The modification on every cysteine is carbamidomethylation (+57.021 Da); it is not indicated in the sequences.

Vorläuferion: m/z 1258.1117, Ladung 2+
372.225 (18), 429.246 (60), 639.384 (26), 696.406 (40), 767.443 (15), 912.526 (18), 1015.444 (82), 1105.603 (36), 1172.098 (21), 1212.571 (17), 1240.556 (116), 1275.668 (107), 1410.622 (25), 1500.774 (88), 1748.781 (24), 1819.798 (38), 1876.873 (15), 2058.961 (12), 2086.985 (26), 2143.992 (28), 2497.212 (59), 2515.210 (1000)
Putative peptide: GDRGETGPSGTPGAP(ox)GPP(ox)GAAGPIGPAGK [35%]
Fragment matches:
y4: 372.23
y5: 429.25
y7: 639.38
y8: 696.41
y9: 767.44
y13: 1105.60
y15: 1275.67
y18: 1500.77
y27(2+): 1172.10
b11: 1015.44
b14: 1240.56
b16: 1410.62
b20: 1748.78
b24: 2086.99
b25: 2143.99
prec: 2515.21

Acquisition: Origin (species): Danio rerio. Recorded for this sample: material: regenerating mandible tissue. Cleaved with trypsin. For these measurements the instrument was Q Exactive HF. The peak lists were processed by MaxQuant, which moves fragments of known charge to their 1+ m/z.